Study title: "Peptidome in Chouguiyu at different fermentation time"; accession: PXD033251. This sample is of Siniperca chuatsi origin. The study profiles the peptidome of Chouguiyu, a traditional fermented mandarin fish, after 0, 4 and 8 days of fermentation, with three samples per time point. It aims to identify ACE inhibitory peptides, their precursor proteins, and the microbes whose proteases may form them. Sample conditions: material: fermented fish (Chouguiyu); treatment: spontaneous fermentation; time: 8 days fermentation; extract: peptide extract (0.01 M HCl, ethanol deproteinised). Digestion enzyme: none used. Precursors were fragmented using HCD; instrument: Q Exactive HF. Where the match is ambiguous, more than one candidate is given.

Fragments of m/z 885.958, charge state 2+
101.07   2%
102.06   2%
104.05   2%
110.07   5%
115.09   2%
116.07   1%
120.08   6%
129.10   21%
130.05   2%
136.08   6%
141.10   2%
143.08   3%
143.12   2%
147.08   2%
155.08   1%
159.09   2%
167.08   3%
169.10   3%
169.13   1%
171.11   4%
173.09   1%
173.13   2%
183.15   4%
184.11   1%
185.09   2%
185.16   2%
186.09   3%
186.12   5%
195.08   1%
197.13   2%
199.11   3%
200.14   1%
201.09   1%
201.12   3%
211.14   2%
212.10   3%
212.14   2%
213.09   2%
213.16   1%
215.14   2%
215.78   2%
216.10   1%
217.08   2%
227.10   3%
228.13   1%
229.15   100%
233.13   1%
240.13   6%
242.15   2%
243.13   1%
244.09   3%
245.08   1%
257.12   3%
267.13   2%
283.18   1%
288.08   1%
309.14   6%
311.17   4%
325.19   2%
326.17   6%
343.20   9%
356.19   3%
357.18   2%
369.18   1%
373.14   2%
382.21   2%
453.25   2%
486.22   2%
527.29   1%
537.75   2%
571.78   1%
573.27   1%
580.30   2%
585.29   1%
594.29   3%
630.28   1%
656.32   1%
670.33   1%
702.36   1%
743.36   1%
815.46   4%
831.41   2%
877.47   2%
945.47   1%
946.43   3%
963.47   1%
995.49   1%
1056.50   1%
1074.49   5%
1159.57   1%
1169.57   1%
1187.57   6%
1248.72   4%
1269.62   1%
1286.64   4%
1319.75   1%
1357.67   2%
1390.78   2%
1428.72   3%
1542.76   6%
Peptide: GKMQGSLEDQIVAANPL
Confidence in the match: 0.98
Could also be: nothing close
Modifications: none
Formula: C75H127N21O26S
Theoretical neutral mass: 1769.8982 Da
Cleavages seen: 10 of 16
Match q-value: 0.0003
Neutral mass: 1769.901 Da
Peak labels:
- 101.07: immonium Q
- 102.06: immonium E
- 104.05: immonium M
- 115.09: internal AA-CO
- 143.08: internal AA
- 143.12: internal VA-CO
- 169.10: b2-NH3
- 171.11: internal VA
- 173.13: internal SL-CO
- 184.11: internal NP-CO
- 185.16: internal IV-CO
- 186.09: internal QG
- 186.12: b2
- 201.12: internal SL
- 211.14: y2-H2O
- 212.10: internal NP
- 213.16: internal IV
- 215.14: internal LE-CO
- 216.10: internal DQ-CO
- 217.08: internal ED-CO
- 229.15: y2
- 242.15: internal QI
- 243.13: internal LE
- 244.09: internal DQ
- 245.08: internal ED
- 257.12: internal AAN
- 325.19: y3-H2O
- 326.17: y3-NH3
- 343.20: y3
- 356.19: internal VAAN
- 357.18: internal DQI
- 373.14: internal EDQ
- 486.22: internal LEDQ
- 537.75: b10^2
- 585.29: b11-H2O^2
- 594.29: b11^2
- 670.33: b13-H2O^2
- 702.36: b7
- 831.41: b8
- 946.43: b9
- 1074.49: b10
- 1159.57: a11
- 1169.57: b11-H2O
- 1187.57: b11
- 1269.62: b12-NH3
- 1286.64: b12
- 1357.67: b13
- 1428.72: b14
- 1542.76: b15